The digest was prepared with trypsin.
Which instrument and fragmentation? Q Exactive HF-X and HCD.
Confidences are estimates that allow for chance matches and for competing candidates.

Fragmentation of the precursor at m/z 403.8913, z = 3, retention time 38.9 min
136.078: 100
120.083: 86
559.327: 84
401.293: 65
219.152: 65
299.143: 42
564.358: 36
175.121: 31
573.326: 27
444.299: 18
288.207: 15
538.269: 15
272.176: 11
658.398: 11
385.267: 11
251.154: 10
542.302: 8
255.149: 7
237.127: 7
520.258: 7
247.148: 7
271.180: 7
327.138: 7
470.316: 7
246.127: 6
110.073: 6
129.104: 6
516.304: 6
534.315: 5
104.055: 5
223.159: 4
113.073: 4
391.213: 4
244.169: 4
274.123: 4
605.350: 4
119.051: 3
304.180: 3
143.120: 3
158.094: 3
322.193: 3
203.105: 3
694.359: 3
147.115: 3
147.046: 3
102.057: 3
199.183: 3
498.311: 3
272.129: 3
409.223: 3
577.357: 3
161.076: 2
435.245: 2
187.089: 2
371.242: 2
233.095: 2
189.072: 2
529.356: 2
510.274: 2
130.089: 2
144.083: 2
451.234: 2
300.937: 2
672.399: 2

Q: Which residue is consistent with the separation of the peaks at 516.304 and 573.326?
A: A residue mass of 57.021, that of glycine (G), matches the observed gap of 57.022.

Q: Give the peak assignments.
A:
y1: 175.121
y2: 272.176
y4: 516.304
y5: 573.326
y6: 672.399
b2: 251.154
b3: 322.193
b4: 409.223
b5: 538.269
b7: 694.359
y1-NH3: 158.094
y2-NH3: 255.149
b3-H2O: 304.180
b4-H2O: 391.213
b5-H2O: 520.258
a2: 223.159
a5: 510.274
immonium E: 102.057
immonium M: 104.055
immonium H: 110.073

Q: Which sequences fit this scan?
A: HLASEVGMLPR
Estimated probability: 99%

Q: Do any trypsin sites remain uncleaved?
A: Missed cleavages: none.

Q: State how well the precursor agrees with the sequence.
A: The expected m/z is 403.8851, making the error +15.3 ppm.